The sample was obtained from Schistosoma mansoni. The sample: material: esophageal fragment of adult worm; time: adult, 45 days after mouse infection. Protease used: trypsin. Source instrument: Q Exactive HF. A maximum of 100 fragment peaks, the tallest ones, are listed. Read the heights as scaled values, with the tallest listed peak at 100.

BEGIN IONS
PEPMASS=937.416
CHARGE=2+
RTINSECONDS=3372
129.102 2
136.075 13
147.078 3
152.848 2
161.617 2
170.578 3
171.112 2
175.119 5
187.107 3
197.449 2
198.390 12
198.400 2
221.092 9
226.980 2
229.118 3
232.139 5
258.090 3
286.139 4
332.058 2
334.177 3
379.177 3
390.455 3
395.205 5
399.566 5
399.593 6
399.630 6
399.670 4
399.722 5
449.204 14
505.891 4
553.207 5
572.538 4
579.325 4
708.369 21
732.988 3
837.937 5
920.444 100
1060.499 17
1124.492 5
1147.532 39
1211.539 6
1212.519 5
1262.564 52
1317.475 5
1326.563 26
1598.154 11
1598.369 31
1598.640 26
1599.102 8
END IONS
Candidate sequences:
1) YGLDVDSGM(+15.99)PDEALYGR: 50%
2) YGIDVDSGM(+15.99)PDEALYGR: 50%
I/L variants: identical fragment masses.
Precursor neutral mass: 1872.817 Da
Ion assignments (best match): 175.119 is y1 +R | 232.139 is y2 +G | 395.205 is y3 +Y | 579.325 is y5 +AL | 708.369 is y6 +E | 920.444 is y8 +PD | 1124.492 is y10 +GM(+15.99) | 1211.539 is y11 +S | 1326.563 is y12 +D | 221.092 is b2 +YG | 334.177 is b3 +L | 449.204 is b4 +D | 1060.499 is y10-CH4SO | 1147.532 is y11-CH4SO | 1262.564 is y12-CH4SO | 171.112 is int(GL) | 229.118 is int(LD) | 286.139 is int(GLD) | 136.075 is immonium Y